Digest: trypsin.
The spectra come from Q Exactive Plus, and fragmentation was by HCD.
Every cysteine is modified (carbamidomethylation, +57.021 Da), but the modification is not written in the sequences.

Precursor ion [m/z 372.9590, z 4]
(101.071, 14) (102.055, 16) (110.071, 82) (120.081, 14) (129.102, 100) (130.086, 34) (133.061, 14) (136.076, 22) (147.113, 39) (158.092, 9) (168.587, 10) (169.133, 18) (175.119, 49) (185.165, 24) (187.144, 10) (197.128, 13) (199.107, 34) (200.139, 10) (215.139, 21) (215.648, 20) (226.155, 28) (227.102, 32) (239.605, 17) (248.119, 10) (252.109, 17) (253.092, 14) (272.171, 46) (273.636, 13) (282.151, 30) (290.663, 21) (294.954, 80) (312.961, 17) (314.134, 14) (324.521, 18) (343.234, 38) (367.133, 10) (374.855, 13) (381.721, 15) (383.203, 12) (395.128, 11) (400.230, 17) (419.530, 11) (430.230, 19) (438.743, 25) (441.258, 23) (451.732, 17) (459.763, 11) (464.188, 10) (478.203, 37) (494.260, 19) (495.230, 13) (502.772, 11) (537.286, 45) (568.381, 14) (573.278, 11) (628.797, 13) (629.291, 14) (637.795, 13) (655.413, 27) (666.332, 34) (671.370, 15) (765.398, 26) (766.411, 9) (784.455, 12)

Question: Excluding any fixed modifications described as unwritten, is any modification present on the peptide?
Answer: The answer is no.

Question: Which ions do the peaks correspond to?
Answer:
147.113  y1
343.234  y3
568.381  y5
655.413  y6
784.455  y7
441.258  y8++
495.230  b4
248.119  b4++
129.102  y1-H2O
130.086  y1-NH3
227.102  b2-NH3
478.203  b4-NH3
239.605  b4-NH3++
314.134  int PES
367.133  int DHN
102.055  imm E
110.071  imm H

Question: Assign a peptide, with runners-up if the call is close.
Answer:
1) KDHNIPESPKPVK, probability 0.99
Likely interfering peptide: VLEENHVEHQPR (4+), giving y1 175.119, y2 272.171, y3 400.230, y4 537.286, y5 666.332, y6 765.398